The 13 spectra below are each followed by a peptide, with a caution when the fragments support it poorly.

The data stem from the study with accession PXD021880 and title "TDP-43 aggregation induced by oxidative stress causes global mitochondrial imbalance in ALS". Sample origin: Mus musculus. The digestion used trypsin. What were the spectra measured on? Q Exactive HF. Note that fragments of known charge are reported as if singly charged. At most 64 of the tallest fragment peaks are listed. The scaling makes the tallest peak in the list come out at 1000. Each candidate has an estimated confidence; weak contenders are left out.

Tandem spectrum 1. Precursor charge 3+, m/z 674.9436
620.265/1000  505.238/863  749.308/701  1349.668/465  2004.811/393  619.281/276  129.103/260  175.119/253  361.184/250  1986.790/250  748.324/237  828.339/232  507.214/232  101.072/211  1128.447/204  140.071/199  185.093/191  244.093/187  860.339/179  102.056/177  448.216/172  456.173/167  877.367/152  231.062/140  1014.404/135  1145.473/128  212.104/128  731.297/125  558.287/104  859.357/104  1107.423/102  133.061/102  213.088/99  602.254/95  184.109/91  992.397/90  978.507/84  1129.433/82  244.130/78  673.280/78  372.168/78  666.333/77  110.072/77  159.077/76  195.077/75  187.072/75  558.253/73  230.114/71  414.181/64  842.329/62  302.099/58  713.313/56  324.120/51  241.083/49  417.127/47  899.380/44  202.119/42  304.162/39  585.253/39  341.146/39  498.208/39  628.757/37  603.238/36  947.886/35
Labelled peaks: y1 +R = 175.12 | y2 +E = 304.16 | y3 +G = 361.18 | y4 +S = 448.22 | y5 +G = 505.24 | y6 +N(deam) = 620.27 | y7 +E = 749.31 | y8 +Q = 877.37 | y9 +D = 992.40 | y10 +D = 1107.42 | y17++ = 947.89 | b2 +QT = 230.11 | b16++ = 860.34 | y6-H2O = 602.25 | y6-NH3 = 603.24 | y7-H2O = 731.30 | y8-H2O = 859.36 | b2-H2O = 212.10 | b2-NH3 = 213.09 | b3-H2O = 341.15 | b4-H2O = 456.17 | b5-NH3 = 585.25 | b6-NH3 = 713.31 | b7-NH3 = 828.34 | b7-H2O++ = 414.18 | b8-NH3 = 899.38 | b9-NH3 = 1014.40 | b9-H2O++ = 507.21 | b10-H2O = 1128.45 | b10-NH3 = 1129.43 | b11-H2O++ = 628.76 | a1 = 101.07 | a2 = 202.12 | DA-CO internal = 159.08 | DA internal = 187.07 | DD internal = 231.06 | QD internal = 244.09 | DK internal = 244.13 | DAD internal = 302.10 | DADD internal = 417.13 | E immonium = 102.06
Proposed sequence: QTEDKQDADDQEN(deam)GSGER (98%)

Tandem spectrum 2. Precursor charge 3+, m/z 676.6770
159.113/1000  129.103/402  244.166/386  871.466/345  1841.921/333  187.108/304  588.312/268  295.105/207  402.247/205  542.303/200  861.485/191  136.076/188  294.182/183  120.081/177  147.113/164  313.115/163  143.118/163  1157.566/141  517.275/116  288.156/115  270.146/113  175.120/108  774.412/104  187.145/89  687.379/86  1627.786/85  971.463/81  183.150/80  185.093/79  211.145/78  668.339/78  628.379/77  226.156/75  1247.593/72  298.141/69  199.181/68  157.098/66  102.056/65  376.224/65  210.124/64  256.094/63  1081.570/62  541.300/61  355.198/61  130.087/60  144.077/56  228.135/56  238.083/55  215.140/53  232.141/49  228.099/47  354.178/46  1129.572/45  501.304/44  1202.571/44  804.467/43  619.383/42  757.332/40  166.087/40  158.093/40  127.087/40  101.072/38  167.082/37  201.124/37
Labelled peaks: y1 +R = 175.12 | y2 +G = 232.14 | y4 +AV = 402.25 | y5 +D = 517.28 | y6 +A = 588.31 | y7 +V = 687.38 | y8 +S = 774.41 | y9 +P = 871.47 | y15 = 1627.79 | y17 +TL = 1841.92 | b2 +SV = 187.11 | b3 +T = 288.16 | b6 +LAR = 628.38 | b10 = 1157.57 | y1-NH3 = 158.09 | b3-H2O = 270.15 | a2 = 159.11 | a10 = 1129.57 | VG-CO internal = 129.10 | VG internal = 157.10 | PS-H2O internal = 167.08 | PS internal = 185.09 | TL-CO internal = 187.15 | VT internal = 201.12 | TL internal = 215.14 | AVG internal = 228.14 | PSVA internal = 355.20 | E immonium = 102.06
Proposed sequence: SVTLARPC(cam)E(me)EPSVADAVGR (40%); or SVTLARPC(cam)EE(me)PSVADAVGR (40%); or none of these (20%)
Too few site-determining ions to place the modification firmly.

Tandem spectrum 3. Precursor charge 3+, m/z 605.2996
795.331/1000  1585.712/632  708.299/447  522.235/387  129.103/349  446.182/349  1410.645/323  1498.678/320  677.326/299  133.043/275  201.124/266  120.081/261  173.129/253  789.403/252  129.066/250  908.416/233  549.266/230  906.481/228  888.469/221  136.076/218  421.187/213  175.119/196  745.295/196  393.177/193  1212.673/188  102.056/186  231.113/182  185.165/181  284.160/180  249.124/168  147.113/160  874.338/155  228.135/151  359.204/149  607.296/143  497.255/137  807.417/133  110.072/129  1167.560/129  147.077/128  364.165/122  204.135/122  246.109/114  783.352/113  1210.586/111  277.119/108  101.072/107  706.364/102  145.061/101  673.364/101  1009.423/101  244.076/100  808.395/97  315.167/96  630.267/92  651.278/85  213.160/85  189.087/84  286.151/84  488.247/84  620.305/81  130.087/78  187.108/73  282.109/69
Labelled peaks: y1 +K = 147.11 | y2 +G = 204.14 | y3 +C(cam) = 364.17 | y4 +G = 421.19 | y5 +T = 522.24 | y6 +E = 651.28 | y7 +G = 708.30 | y8 +S = 795.33 | y9 +I = 908.42 | b2 +IN = 228.14 | b5 +NHQ = 607.30 | b6 +V = 706.36 | b7 +T = 807.42 | b8 +V = 906.48 | y1-H2O = 129.10 | y1-NH3 = 130.09 | y2-NH3 = 187.11 | b7-H2O = 789.40 | b8-H2O = 888.47 | Q immonium = 101.07 | E immonium = 102.06 | H immonium = 110.07 | C(cam) immonium = 133.04
Proposed sequence: INNHQVTVISGETGC(cam)GK (99%)

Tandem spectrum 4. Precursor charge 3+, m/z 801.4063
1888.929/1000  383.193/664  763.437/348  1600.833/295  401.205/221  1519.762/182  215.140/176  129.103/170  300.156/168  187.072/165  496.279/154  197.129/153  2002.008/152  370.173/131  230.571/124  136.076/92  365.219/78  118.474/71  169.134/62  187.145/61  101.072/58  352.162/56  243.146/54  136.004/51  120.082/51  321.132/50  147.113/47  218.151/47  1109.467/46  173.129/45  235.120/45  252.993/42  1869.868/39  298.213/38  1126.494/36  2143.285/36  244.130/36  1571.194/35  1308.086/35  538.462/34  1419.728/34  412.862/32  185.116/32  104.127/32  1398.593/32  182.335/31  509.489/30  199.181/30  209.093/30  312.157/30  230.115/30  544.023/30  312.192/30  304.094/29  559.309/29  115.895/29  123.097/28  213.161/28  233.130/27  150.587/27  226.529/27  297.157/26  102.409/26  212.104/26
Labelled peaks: y1 +K = 147.11 | y2 +A = 218.15 | y3 +F = 365.22 | y7 = 763.44 | y13 = 1519.76 | y17 = 1888.93 | y18 +L = 2002.01 | b2 +DA = 187.07 | b3 +L = 300.16 | b4 +T = 401.21 | y1-H2O = 129.10 | b4-H2O = 383.19 | b5-H2O = 496.28 | LT-CO internal = 187.15 | LT-H2O internal = 197.13 | LT internal = 215.14 | TLP internal = 312.19 | PGSQ internal = 370.17 | Q immonium = 101.07 | F immonium = 120.08
Proposed sequence: DALTLPGSQPQNC(cam)KD(me)PTLSFAK (25%); or DALTLPGSQPQNC(cam)K(me)DPTLSFAK (10%); or none of these (65%)
Too few site-determining ions to place the modification firmly.

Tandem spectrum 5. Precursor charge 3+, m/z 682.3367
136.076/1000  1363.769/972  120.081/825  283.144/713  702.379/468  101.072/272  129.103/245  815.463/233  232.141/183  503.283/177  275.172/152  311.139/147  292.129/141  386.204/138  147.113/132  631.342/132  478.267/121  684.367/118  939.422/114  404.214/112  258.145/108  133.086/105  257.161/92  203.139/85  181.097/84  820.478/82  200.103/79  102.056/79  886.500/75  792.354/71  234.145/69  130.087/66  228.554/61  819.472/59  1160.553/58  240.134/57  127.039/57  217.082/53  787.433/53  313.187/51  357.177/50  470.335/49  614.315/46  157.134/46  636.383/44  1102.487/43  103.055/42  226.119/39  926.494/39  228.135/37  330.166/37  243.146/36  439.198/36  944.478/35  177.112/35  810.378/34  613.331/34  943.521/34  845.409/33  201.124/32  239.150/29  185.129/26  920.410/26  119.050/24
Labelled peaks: y1 +K = 147.11 | y2 +Q = 275.17 | y3 +E = 404.21 | y4 +V = 503.28 | y5 +Q = 631.34 | y6 +A = 702.38 | y7 +L = 815.46 | y8 +Q = 943.52 | b2 +FY = 311.14 | b3 +Q = 439.20 | b6 +NKE = 810.38 | b7 +E = 939.42 | b8 +Y = 1102.49 | y1-H2O = 129.10 | y1-NH3 = 130.09 | y2-H2O = 257.16 | y2-NH3 = 258.15 | y3-H2O = 386.20 | y5-H2O = 613.33 | y5-NH3 = 614.32 | y6-H2O = 684.37 | y8-NH3 = 926.49 | a2 = 283.14 | LA-CO internal = 157.13 | LA internal = 185.13 | AQ internal = 200.10 | QV internal = 228.14 | NK internal = 243.15 | YQ internal = 292.13 | QLA internal = 313.19 | QVE internal = 357.18 | Q immonium = 101.07 | E immonium = 102.06 | F immonium = 120.08 | Y immonium = 136.08
Proposed sequence: FYQNKEEYQLAQVEQK (99%)

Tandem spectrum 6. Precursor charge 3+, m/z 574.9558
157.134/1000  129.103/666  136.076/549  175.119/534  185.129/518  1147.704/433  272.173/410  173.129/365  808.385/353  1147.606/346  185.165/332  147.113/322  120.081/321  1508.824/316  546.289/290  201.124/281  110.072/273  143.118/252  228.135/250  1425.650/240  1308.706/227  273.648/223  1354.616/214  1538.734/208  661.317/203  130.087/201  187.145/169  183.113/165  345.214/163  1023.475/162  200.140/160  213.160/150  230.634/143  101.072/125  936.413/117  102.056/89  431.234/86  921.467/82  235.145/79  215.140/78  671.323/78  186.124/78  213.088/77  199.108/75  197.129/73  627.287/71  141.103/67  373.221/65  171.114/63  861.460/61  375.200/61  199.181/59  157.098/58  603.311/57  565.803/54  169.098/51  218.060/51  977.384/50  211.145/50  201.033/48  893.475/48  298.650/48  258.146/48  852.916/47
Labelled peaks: y1 +K = 147.11 | y6 = 546.29 | y6++ = 273.65 | y11 = 1023.48 | y13++ +ET = 627.29 | y14 +T = 1354.62 | y15 +A = 1425.65 | y16 +L = 1538.73 | b2 +AL = 185.13 | y1-H2O = 129.10 | y1-NH3 = 130.09 | y2-H2O = 186.12 | a2 = 157.13 | E immonium = 102.06
Proposed sequence: ALLATETPEASAPGTSGK plus a sodium ion in place of a proton (+21.982 Da), site not determined (40%); or none of these (60%)

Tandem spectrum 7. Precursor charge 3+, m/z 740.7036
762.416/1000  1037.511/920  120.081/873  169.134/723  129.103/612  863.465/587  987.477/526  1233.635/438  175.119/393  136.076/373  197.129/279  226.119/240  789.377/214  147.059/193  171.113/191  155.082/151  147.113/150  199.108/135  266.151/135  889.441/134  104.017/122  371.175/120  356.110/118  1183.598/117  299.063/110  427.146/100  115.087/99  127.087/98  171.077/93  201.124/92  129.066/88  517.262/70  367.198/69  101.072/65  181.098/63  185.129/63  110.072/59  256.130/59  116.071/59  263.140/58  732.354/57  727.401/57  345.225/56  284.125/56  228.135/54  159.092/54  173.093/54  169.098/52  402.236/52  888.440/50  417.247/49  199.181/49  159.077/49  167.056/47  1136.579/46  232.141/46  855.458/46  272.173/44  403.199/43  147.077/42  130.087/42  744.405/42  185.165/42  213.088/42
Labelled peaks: y1 +R = 175.12 | y3 +LE = 417.25 | y6 +PTF = 762.42 | y7 +T = 863.47 | y8 +C(pam) = 1037.51 | y9 +V = 1136.58 | y10 +P = 1233.64 | b4 = 402.24 | b5 +D = 517.26 | b7 +SQ = 732.35 | b8 +G = 789.38 | b10 +PT = 987.48 | b12 +PV = 1183.60 | y6-H2O = 744.41 | b2-NH3 = 199.11 | GP-CO internal = 127.09 | GP internal = 155.08 | PV-CO internal = 169.13 | PV internal = 197.13 | GPT internal = 256.13 | PVC(pam) internal = 371.18 | Q immonium = 101.07 | F immonium = 120.08
Proposed sequence: KSSVDSQGPTPVC(pam)TPTFLER (90%)

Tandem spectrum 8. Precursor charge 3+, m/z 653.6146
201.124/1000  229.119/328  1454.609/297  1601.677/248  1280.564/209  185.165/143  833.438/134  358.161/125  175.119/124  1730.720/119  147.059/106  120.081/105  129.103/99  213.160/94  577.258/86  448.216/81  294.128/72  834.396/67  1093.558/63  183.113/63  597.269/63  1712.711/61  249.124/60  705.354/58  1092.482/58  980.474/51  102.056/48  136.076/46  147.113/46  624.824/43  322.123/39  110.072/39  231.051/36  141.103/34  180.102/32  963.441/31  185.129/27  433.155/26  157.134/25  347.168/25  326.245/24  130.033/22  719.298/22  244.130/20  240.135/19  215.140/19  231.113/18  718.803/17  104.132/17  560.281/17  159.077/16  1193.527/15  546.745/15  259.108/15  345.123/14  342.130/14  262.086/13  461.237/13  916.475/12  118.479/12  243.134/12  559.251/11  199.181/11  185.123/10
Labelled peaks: y1 +R = 175.12 | y3 +GD = 347.17 | y4 +T = 448.22 | y5 +E = 577.26 | y6 +K = 705.35 | y7 +E = 834.40 | y8 +E = 963.44 | y9 +E = 1092.48 | y9++ = 546.75 | y10 +T = 1193.53 | y10++ = 597.27 | y11 +S = 1280.56 | y12 +C(pam) = 1454.61 | y13 +F = 1601.68 | y14 +E = 1730.72 | b2 +DL = 229.12 | b3 +E = 358.16 | y5-H2O = 559.25 | y12-H2O++ = 718.80 | y12-NH3++ = 719.30 | y14-H2O = 1712.71 | a2 = 201.12 | TG internal = 159.08 | LE-CO internal = 215.14 | LE internal = 243.13 | C(pam)S internal = 262.09 | FC(pam)-CO internal = 294.13 | FC(pam) internal = 322.12 | E immonium = 102.06 | F immonium = 120.08
Proposed sequence: DLEFC(pam)STEEEKETGDR (90%)

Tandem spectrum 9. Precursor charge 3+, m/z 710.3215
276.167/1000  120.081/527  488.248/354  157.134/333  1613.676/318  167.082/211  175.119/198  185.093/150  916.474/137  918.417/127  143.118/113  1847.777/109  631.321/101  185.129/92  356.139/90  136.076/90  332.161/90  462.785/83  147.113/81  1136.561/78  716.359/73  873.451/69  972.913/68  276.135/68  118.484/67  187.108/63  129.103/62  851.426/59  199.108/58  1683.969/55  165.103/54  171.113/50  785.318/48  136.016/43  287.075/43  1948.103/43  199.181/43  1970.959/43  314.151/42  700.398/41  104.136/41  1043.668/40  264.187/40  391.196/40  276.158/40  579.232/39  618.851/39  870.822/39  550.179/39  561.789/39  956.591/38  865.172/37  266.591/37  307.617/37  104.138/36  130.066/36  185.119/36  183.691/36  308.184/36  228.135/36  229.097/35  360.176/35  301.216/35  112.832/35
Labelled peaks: y1 +R = 175.12 | y2 +T = 276.17 | y3 +D = 391.20 | y4 +P = 488.25 | y6 +VE = 716.36 | y8 +SD = 918.42 | y14 = 1613.68 | y16 +SF = 1847.78 | y17++ +P = 972.91 | b2 +AL = 185.13 | a2 = 157.13 | PS-H2O internal = 167.08 | PT-CO internal = 171.11 | PS internal = 185.09 | VS internal = 187.11 | PT internal = 199.11 | PSF-H2O internal = 314.15 | PSF internal = 332.16 | F immonium = 120.08
Proposed sequence: ALPSFPTSEC(cam)VSDVEPDTR, carrying a sodium ion in place of a proton (+21.982 Da) at an undetermined site (90%)

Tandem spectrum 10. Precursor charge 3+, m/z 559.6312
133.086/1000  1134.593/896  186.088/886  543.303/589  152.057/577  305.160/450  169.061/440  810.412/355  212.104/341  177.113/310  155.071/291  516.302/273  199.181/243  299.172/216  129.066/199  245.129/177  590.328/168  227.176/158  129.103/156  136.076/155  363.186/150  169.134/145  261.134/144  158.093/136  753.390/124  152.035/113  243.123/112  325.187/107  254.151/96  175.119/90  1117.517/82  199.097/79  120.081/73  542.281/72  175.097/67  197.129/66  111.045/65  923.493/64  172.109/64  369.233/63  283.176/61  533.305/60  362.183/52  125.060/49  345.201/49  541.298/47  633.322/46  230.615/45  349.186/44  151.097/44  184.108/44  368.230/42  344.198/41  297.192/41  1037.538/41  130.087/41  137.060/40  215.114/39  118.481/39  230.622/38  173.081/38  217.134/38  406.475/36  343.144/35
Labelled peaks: y4 = 533.31 | y5 +G = 590.33 | y6 +Y = 753.39 | y7 +G = 810.41 | y8 +I = 923.49 | y9 +N = 1037.54 | y10 +P = 1134.59 | y11++ +M = 633.32 | b2 +GQ = 186.09 | b3 +I = 299.17 | b5 +LM = 543.30 | y1-H2O = 129.10 | y1-NH3 = 130.09 | b2-NH3 = 169.06 | a2 = 158.09 | PNI internal = 325.19 | MPN internal = 343.14 | Y immonium = 136.08
Proposed sequence: GQILMPNIGYGSNK(cam)K (70%); or none of these (30%)

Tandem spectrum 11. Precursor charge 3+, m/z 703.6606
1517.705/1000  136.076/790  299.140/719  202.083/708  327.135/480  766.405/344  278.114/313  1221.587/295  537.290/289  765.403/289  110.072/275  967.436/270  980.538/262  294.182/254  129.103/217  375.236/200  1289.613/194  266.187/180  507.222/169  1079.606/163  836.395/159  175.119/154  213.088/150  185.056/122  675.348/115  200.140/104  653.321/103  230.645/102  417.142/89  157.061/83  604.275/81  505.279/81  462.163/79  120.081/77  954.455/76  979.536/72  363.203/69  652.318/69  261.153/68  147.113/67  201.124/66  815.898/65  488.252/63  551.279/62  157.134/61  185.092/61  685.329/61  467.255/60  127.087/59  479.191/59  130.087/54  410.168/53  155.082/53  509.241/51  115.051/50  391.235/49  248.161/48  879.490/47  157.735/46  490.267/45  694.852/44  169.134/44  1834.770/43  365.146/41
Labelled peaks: y1 +R = 175.12 | y3 +LS = 375.24 | y4 +D = 490.27 | y7 +MNT = 836.40 | y8 +M = 967.44 | y10 +HK(cam) = 1289.61 | y12 +PM = 1517.71 | y13++ +L = 815.90 | y15++ +YN = 954.46 | b2 +SN = 202.08 | b3 +Y = 365.15 | b4 +N = 479.19 | b2-NH3 = 185.06 | b4-NH3 = 462.16 | YNLP internal = 488.25 | PMHK(cam) internal = 551.28 | H immonium = 110.07 | Y immonium = 136.08
Proposed sequence: SNYNLPMHK(cam)MMNTDLSR (35%); or SNYNLPMH(cam)KMMNTDLSR (35%); or none of these (30%)
Too few site-determining ions to place the modification firmly.

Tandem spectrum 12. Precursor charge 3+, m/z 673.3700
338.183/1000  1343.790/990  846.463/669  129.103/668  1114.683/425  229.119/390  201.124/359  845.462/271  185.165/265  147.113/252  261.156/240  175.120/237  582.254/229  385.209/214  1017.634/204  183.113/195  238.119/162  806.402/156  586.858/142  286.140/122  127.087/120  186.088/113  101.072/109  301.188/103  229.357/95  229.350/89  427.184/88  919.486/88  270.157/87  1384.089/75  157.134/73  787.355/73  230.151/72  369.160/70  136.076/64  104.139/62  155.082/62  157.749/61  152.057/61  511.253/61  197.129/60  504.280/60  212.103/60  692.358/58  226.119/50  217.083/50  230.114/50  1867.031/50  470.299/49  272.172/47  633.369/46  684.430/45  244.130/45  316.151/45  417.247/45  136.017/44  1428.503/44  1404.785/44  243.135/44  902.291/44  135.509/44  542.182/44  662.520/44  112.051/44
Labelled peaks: y1 +K = 147.11 | y2 +N = 261.16 | y4 +GV = 417.25 | y5 +S = 504.28 | y7 +ST = 692.36 | y8 +N = 806.40 | y9 +L = 919.49 | b2 +IS = 201.12 | b6 = 684.43 | y1-H2O = 129.10 | y2-NH3 = 244.13 | b2-H2O = 183.11 | Q immonium = 101.07
Proposed sequence: ISKEILTQGQLNSTSGVNK via the M+1 peak (99%)

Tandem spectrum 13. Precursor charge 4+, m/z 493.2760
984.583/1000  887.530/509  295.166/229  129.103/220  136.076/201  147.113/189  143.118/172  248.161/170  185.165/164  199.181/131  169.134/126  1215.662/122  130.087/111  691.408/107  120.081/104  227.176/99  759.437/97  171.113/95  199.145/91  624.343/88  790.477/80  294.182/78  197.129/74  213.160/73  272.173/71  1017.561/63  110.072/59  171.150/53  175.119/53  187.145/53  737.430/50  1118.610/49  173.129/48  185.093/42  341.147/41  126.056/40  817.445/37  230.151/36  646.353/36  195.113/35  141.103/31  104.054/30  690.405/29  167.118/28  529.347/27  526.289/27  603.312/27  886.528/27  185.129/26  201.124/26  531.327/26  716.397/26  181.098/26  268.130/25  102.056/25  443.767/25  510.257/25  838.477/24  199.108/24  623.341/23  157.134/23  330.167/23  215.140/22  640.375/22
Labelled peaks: y1 +R = 175.12 | y2 +P = 272.17 | y4 +HH(cam) = 603.31 | y5 +I = 716.40 | y6 +T = 817.45 | y8 +SL = 1017.56 | y9 +T = 1118.61 | y10 +P = 1215.66 | y17+++ = 624.34 | b2 +VI = 213.16 | a2 = 185.17 | H immonium = 110.07
Proposed sequence: VIAPSSSLPTSLTIHH(cam)PR (35%); or VIAPSSSLPTSLTIH(cam)HPR (35%); or none of these (30%)
Too few site-determining ions to place the modification firmly.